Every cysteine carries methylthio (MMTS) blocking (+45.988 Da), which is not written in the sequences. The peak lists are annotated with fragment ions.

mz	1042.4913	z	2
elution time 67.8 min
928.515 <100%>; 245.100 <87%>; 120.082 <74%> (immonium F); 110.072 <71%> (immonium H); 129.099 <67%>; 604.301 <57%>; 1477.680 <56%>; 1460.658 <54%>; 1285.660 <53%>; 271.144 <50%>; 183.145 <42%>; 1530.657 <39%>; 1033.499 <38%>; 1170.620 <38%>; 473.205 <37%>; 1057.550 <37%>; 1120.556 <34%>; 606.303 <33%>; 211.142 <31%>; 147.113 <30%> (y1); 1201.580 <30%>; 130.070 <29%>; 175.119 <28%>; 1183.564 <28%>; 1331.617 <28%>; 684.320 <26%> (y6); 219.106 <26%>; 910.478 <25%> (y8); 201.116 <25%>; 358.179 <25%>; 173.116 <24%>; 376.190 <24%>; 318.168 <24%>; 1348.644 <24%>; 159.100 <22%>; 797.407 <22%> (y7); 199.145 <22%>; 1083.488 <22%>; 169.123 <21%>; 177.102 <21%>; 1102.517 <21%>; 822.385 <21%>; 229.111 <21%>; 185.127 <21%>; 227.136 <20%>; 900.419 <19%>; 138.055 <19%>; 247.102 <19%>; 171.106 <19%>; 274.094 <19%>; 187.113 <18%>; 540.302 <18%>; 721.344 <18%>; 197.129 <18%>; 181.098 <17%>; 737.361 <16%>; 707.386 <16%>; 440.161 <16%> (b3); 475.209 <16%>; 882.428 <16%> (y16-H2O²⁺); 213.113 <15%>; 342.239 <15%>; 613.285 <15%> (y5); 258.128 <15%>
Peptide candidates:
- (ac)-MEHSGTDFNILLATDSYK [90%]
Mods: acetylation on the N-terminus; Chemical formula: C91H138N22O32S; Bonds covered: 6 of 17; Order not shown by the fragments: M1-H3, S4-I10, T14-Y17

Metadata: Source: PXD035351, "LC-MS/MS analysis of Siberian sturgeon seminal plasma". Organism: Acipenser baerii. Sample conditions: material: seminal plasma; treatment: LH-RH injection. Cleavage enzyme: trypsin. The spectra were recorded on Orbitrap Exploris 480.